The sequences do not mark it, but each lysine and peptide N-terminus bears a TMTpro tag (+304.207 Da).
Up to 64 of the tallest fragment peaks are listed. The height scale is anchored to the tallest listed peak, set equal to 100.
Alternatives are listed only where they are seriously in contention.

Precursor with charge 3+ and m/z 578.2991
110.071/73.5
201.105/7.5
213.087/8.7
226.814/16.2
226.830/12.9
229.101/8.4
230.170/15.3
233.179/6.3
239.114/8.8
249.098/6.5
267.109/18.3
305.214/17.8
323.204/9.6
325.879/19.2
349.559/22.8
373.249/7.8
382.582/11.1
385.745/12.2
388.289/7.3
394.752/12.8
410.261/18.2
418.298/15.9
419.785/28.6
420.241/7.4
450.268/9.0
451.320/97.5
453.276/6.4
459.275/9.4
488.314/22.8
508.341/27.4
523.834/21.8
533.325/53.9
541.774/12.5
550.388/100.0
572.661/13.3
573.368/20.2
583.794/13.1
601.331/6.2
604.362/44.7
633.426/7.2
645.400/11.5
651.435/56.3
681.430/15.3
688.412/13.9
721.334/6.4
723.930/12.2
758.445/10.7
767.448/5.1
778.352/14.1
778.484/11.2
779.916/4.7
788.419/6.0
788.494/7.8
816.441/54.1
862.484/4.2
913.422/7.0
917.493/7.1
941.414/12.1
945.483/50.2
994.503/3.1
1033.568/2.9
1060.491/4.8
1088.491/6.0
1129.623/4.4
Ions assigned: 451.320: y1, 508.341: y2, 645.400: y3, 323.204: y3++, 420.241: b1, 721.334: b4, 778.352: b5, 941.414: b6, 1088.491: b7, 913.422: a6, 1060.491: a7, 110.071: imm H, 305.214: intact tag
Proposed peptide: DGEDGYFHGK
Confidence in the match: confident, 99%
Other contenders: -
Precursor error: +2.4 ppm | Share of listed intensity explained: 25% | Cleavages seen: 7 of 9 | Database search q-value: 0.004 | Observed mass: 1731.875 Da | Residues the ladder does not order: G2-D4
Probably mixed in: IDAPDEHTVK, 3+, precursor 578.33. Ions: 533.325: b2, 550.388: y2, 604.362: b3, 651.435: y3, 788.494: y4, 816.441: b5, 945.483: b6, 1129.623: y7

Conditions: Protein digestion was performed with trypsin. Which instrument? Orbitrap Fusion Lumos.